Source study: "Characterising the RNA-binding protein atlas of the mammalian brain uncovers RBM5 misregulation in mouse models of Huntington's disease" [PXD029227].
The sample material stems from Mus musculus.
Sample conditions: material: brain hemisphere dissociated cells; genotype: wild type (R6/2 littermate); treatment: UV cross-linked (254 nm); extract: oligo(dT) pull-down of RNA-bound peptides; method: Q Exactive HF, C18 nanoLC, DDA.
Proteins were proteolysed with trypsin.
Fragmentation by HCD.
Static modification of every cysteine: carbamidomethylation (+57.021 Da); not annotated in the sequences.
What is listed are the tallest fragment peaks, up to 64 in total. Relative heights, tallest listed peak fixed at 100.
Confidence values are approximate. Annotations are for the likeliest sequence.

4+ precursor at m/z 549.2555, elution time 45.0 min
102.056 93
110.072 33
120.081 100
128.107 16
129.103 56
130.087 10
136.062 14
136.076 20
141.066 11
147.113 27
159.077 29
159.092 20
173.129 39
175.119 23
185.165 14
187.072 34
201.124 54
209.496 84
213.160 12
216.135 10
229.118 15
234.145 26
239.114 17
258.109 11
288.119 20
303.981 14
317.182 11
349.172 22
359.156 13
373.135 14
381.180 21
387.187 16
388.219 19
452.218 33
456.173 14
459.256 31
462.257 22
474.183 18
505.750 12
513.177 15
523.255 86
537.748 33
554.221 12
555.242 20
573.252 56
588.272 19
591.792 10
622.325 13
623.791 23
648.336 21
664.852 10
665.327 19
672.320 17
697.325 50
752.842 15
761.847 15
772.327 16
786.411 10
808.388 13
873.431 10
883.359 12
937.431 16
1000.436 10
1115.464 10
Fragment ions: {"102.06": "imm(E)", "110.07": "imm(H)", "120.08": "imm(F)", "129.10": "y1-H2O", "130.09": "y1-NH3", "141.07": "int. TG-H2O", "147.11": "y1", "159.08": "int. TG", "173.13": "a2", "187.07": "int. GE", "201.12": "b2", "216.14": "y2-H2O", "229.12": "int. VE", "234.15": "y2", "239.11": "int. TH", "258.11": "int. GEA", "288.12": "int. TGE", "317.18": "y3-CH4SO", "359.16": "int. TGEA", "373.14": "int. GEAD", "381.18": "y3", "387.19": "b4", "388.22": "y4-CH4SO", "452.22": "y4", "459.26": "y5-CH4SO", "505.75": "y10-CH4SO²⁺", "523.26": "y5", "537.75": "y10²⁺", "555.24": "b6-H2O", "573.25": "b6", "588.27": "y11²⁺", "591.79": "y12-CH4SO²⁺", "622.33": "y6", "623.79": "y12²⁺", "665.33": "y13-CH4SO²⁺", "672.32": "b7", "697.33": "y13²⁺", "752.84": "y14-H2O²⁺", "761.85": "y14²⁺", "808.39": "y8", "873.43": "y9-CH4SO", "937.43": "y9"}
What it could be:
1. VTGEADVEFATHEDAVAAM[+15.9949]SK, probability 99%
Theoretical neutral mass: 2192.9896 Da | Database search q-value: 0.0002 | Organism: Mus musculus | Order not shown by the fragments: V1-T2, G3-E4, A5-D6, D14-A15